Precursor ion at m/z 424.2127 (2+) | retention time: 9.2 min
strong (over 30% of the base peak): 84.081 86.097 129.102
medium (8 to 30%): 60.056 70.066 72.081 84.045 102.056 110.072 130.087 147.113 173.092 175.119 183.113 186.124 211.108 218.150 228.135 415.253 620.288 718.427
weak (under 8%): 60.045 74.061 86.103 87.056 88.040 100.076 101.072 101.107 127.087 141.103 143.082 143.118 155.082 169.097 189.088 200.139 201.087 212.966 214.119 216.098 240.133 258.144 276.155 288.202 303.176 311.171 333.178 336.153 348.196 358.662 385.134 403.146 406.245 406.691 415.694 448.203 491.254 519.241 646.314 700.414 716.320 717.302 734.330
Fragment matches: {"y1": 147.113, "y2": 218.150, "y3": 333.178, "y4": 448.203, "y5": 519.241, "y6": 620.288, "y7": 734.330, "b2": 228.135, "y1-H2O": 129.102, "y1-NH3": 130.087, "y7-H2O": 716.320, "y7-NH3": 717.302, "y7-H2O++": 358.662, "b2-NH3": 211.108, "b3-H2O": 311.171, "a2": 200.139, "parent-NH3++": 415.694, "int(TA-H2O)": 155.082, "int(TA)": 173.092, "int(NT)": 216.098, "int(TADD)": 403.146, "immonium T": 74.061, "immonium K-NH3": 84.081, "immonium L/I": 86.097, "immonium N": 87.056, "immonium D": 88.040, "immonium K": 101.107}
Best candidate: LNTADDAK - 0.99
Mods: none | Precursor error: +3.0 ppm | Share of listed intensity explained: 65% | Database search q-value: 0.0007 | Protein match: Ran GTPase-activating protein 1 (RANGAP1, A0A3Q1NF03) | Neutral mass: 846.411 Da | Residues whose order the peaks leave open: none

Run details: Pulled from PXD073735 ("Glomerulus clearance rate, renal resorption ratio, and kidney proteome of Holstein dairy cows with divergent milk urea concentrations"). The sample under study is from Bos taurus. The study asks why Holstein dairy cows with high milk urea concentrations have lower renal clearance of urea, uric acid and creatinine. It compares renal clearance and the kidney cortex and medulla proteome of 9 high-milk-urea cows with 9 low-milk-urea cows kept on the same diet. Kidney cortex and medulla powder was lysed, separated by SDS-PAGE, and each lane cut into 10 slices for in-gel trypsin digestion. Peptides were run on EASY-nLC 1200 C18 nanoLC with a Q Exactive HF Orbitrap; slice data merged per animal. The sample: strain: German Holstein; material: kidney cortex and medulla; medium: total mixed ration, 15% crude protein. Peptides were generated by digestion with trypsin. Instrument of acquisition: Q Exactive HF.